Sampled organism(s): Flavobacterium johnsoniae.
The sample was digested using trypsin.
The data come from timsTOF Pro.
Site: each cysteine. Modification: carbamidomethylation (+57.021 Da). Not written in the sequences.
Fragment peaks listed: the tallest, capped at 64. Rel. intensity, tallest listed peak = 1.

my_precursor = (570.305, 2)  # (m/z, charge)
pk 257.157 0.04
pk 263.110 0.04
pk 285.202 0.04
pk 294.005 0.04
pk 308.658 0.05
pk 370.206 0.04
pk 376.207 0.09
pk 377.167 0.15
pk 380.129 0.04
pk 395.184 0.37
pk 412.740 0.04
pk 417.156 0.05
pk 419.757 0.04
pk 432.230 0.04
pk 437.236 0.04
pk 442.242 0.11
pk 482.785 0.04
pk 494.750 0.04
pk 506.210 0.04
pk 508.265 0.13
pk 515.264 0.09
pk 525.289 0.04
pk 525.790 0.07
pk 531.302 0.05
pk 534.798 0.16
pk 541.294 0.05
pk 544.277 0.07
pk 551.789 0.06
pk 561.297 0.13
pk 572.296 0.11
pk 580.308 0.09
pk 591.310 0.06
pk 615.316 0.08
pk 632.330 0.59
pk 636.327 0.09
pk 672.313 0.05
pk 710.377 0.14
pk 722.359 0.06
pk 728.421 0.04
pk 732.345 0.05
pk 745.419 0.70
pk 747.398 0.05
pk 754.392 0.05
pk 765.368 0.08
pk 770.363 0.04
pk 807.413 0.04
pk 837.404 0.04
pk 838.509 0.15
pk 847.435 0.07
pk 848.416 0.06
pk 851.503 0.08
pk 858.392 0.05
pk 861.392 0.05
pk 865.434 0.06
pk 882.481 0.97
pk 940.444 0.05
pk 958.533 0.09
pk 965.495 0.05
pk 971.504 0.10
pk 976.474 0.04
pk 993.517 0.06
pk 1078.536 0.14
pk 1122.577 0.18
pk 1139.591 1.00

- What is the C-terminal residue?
  The residue is lysine (K).

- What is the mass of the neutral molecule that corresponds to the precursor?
  Taking the proton mass 1.00728 off the m/z and then multiplying by 2 gives 1138.595 Da.

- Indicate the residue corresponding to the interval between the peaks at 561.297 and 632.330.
  Taking the difference yields 71.033, in agreement with alanine (A), residue mass 71.037.

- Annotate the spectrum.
  internal LAGQ 370.206, b3-H2O 377.167, b3 395.184, b4 508.265, y5-NH3 544.277, y5 561.297, y6-NH3 615.316, y6 632.330, b6 636.327, y7 745.419, b8-H2O 847.435, b8-NH3 848.416, b8 865.434, y8 882.481, b9-NH3 976.474, prec 1139.591

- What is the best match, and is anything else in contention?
  AWHLAGQTQK
Assignment confidence: secure, 99%

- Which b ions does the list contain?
  b3, b4, b6 and b8.

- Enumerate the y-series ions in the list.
  y5, y6, y7 and y8.